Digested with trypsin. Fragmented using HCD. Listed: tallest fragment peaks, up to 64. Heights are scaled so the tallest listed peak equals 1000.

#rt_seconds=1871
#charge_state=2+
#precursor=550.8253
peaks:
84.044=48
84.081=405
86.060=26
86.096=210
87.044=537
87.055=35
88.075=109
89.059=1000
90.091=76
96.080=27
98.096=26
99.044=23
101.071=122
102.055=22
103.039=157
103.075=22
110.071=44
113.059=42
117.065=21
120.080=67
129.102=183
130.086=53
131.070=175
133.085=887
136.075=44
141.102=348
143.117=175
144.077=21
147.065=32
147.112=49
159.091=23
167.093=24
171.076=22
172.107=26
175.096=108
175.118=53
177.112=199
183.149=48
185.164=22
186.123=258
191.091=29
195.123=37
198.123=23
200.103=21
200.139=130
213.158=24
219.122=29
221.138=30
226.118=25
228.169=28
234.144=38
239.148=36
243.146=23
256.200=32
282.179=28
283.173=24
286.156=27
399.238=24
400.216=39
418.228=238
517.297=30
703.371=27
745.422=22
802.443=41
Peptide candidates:
  (+57.02)-KLVWVPSSK - favoured, 65%
  K(+57.02)LVWVPSSK - outside chance, 5%
These differ only in where the modification sits.
Peak labels, assuming the first:
K-17 immonium: 84.081
b1: 186.123
y4: 418.228
L/I immonium: 86.096
y1-18: 129.102
y1-17: 130.086
y1: 147.112
y7: 802.443
y4-18: 400.216
y2: 234.144
y5: 517.297
b2-17: 282.179
y6: 703.371
W immonium: 159.091